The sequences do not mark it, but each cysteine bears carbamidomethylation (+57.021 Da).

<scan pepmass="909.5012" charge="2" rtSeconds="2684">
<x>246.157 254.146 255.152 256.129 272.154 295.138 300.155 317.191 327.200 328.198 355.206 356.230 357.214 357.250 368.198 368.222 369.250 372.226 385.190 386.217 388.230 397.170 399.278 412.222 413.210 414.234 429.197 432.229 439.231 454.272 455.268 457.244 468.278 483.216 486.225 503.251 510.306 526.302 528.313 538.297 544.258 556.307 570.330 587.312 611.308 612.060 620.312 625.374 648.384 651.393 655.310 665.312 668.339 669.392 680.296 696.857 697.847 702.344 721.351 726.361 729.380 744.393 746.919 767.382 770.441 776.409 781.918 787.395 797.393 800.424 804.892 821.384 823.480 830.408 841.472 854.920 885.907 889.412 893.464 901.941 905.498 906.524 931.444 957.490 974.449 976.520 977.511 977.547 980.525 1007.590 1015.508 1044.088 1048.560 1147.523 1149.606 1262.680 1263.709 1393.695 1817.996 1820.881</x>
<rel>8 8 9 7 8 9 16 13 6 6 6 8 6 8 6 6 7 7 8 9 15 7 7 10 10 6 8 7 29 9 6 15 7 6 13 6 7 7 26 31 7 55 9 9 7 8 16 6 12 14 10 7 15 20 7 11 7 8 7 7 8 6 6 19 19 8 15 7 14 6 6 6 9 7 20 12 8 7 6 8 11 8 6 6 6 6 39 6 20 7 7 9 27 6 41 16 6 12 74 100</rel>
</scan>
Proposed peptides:
1. VTAAGGVITAPIFSFPGGR: 90%
Modified residues: none | Chemical formula: C84H132N22O23 | Theoretical neutral mass: 1816.9836 Da | Bonds covered: 8 of 18 | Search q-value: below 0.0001 | Organism: Caulobacter vibrioides | Residues whose order the peaks leave open: V1-G6, P11-I12, S14-F15, P16-R19
Peak annotations: b3-H2O (254.146) | int GGVI (327.200) | y4 (386.217) | b6-H2O (439.231) | b6 (457.244) | a7 (528.313) | b7-H2O (538.297) | b7 (556.307) | y6 (620.312) | b8-H2O (651.393) | b8 (669.392) | y7 (767.382) | b9 (770.441) | y17-H2O++ (800.424) | b10-H2O (823.480) | b10 (841.472) | y9 (977.511) | y10 (1048.560) | y11 (1149.606) | y12 (1262.680) | p (1817.996)

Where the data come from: The sample under study is from Caulobacter vibrioides NA1000. Conditions of this sample: strain: NA1000; material: whole cells. Digestion of the proteins employed trypsin. Source instrument: timsTOF Pro.